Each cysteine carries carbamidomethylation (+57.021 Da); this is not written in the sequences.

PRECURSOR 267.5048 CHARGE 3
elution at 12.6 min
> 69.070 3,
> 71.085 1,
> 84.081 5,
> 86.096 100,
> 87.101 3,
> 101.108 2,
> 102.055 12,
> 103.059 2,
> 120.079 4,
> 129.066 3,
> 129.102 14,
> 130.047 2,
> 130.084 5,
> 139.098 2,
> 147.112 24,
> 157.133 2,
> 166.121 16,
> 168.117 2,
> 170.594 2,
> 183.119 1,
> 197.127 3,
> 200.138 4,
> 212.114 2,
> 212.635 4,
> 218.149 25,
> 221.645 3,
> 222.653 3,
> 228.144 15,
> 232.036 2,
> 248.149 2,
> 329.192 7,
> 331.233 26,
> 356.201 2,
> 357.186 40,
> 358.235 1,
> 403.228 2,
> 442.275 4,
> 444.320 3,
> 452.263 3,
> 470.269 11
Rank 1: RAEILAK
ID confidence: high
Modifications: none | Molecular formula: C35H65N11O10 | Explained intensity: 85% | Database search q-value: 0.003 | Protein: Delta-1-pyrroline-5-carboxylate dehydrogenase, mitochondrial (ALDH4A1, P30038) | Location: 140-146 | Protein's organism: Homo sapiens | Precursor neutral mass: 799.493 Da | Residues whose order the peaks leave open: R1-A2
Fragment assignments:
> 69.070 3 <?>,
> 71.085 1 <?>,
> 84.081 5 <Imm-K-NH3>,
> 86.096 100 <Imm-L/I>,
> 87.101 3 <?>,
> 101.108 2 <Imm-K>,
> 102.055 12 <Imm-E>,
> 103.059 2 <Imm-E 13C>,
> 120.079 4 <?>,
> 129.066 3 <?>,
> 129.102 14 <y1-H2O>,
> 130.047 2 <?>,
> 130.084 5 <?>,
> 139.098 2 <?>,
> 147.112 24 <y1>,
> 157.133 2 <?>,
> 166.121 16 <y3^2+>,
> 168.117 2 <?>,
> 170.594 2 <?>,
> 183.119 1 <?>,
> 197.127 3 <?>,
> 200.138 4 <y2-H2O>,
> 212.114 2 <?>,
> 212.635 4 <?>,
> 218.149 25 <y2>,
> 221.645 3 <?>,
> 222.653 3 <?>,
> 228.144 15 <b2>,
> 232.036 2 <?>,
> 248.149 2 <?>,
> 329.192 7 <a3>,
> 331.233 26 <y3>,
> 356.201 2 <?>,
> 357.186 40 <b3>,
> 358.235 1 <?>,
> 403.228 2 <?>,
> 442.275 4 <a4>,
> 444.320 3 <y4>,
> 452.263 3 <b4-H2O>,
> 470.269 11 <b4>

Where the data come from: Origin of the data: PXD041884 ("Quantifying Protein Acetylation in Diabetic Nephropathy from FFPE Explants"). Organism(s): Homo sapiens. Sample details: material: kidney explant tissue (formalin-fixed paraffin-embedded); clinical group: non-diabetic control. Cleaved with trypsin. The mass spectrometer used was 6550 iFunnel Q-TOF LC/MS, with CID as the fragmentation method.